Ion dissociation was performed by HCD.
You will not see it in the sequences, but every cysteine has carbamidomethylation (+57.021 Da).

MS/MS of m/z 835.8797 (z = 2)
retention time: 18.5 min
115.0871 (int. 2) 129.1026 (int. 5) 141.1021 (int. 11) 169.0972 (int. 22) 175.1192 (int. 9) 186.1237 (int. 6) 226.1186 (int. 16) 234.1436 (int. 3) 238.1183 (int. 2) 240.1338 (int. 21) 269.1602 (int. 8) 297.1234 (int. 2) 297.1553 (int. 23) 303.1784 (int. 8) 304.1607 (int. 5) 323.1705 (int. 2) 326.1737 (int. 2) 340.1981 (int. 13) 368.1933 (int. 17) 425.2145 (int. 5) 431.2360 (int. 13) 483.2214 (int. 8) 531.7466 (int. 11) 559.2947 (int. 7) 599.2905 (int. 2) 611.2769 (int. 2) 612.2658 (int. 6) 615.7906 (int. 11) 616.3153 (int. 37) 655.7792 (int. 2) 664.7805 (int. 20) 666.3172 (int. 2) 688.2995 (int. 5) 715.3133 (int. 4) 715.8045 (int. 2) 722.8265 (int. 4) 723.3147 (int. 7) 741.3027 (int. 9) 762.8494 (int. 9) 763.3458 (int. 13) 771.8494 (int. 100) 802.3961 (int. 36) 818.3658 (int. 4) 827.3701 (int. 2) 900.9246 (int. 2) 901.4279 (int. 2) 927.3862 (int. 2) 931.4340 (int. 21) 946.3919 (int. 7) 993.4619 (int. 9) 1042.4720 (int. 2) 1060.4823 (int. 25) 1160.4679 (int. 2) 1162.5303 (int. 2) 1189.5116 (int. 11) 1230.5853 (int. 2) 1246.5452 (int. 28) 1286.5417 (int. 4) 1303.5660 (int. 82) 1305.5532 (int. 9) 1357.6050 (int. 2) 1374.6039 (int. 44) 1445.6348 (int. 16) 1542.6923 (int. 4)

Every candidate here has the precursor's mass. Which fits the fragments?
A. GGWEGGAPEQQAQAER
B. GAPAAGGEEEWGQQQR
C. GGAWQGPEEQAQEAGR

GAPAAGGEEEWGQQQR, choice B. Count of matched b and y ions: 2 for A, 19 for B and 2 for C.

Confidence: 0.99
Peaks accounted for: {"175.1192": "y1", "303.1784": "y2", "431.2360": "y3", "559.2947": "y4", "616.3153": "y5", "802.3961": "y6", "931.4340": "y7", "1060.4823": "y8", "1246.5452": "y10", "1303.5660": "y11", "1374.6039": "y12", "1445.6348": "y13", "1542.6923": "y14", "771.8494": "y14++", "226.1186": "b3", "297.1553": "b4", "368.1933": "b5", "425.2145": "b6", "611.2769": "b8", "599.2905": "y5-NH3", "1042.4720": "y8-H2O", "1286.5417": "y11-NH3", "762.8494": "y14-H2O++", "269.1602": "a4", "340.1981": "a5", "827.3701": "parent-NH3++", "141.1021": "int(AP-CO)", "169.0972": "int(AP)", "240.1338": "int(APA)", "483.2214": "int(PAAGGE)", "763.3458": "y14-H2O++ isotope"}